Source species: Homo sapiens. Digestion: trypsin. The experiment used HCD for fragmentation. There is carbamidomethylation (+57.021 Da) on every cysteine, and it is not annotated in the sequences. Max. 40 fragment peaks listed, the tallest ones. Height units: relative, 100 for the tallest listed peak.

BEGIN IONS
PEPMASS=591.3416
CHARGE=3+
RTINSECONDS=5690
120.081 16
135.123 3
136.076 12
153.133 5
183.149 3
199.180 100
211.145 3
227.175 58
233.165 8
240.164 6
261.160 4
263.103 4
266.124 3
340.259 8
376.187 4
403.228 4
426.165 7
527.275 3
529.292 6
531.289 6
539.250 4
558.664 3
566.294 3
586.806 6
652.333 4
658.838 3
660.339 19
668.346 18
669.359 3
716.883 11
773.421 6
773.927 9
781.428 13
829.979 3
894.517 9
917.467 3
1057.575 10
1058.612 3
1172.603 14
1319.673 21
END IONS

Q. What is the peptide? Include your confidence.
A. LLLIFDYLLHQYSK[Label:13C(6)] (high)

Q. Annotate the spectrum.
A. 120.081 (Imm-F); 135.123 (y1-H2O); 136.076 (Imm-Y); 153.133 (y1); 199.180 (a2); 227.175 (b2); 233.165 (internal IF-CO); 240.164 (y2); 261.160 (internal IF); 263.103 (internal FD); 266.124 (internal HQ); 340.259 (b3); 376.187 (internal IFD); 403.228 (y3); 426.165 (internal FDY); 529.292 (y8 2+); 531.289 (y4); 539.250 (internal IFDY); 586.806 (y9 2+); 660.339 (y10 2+); 668.346 (y5); 669.359 (y5 M+1); 716.883 (y11 2+); 773.421 (y12 2+); 773.927 (y12 2+ M+1); 781.428 (y6); 894.517 (y7); 1057.575 (y8); 1172.603 (y9); 1319.673 (y10)

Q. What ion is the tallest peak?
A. The ion observed at m/z 199.180 is a2. It represents the first 2 residues (LL), charge 1+, minus CO.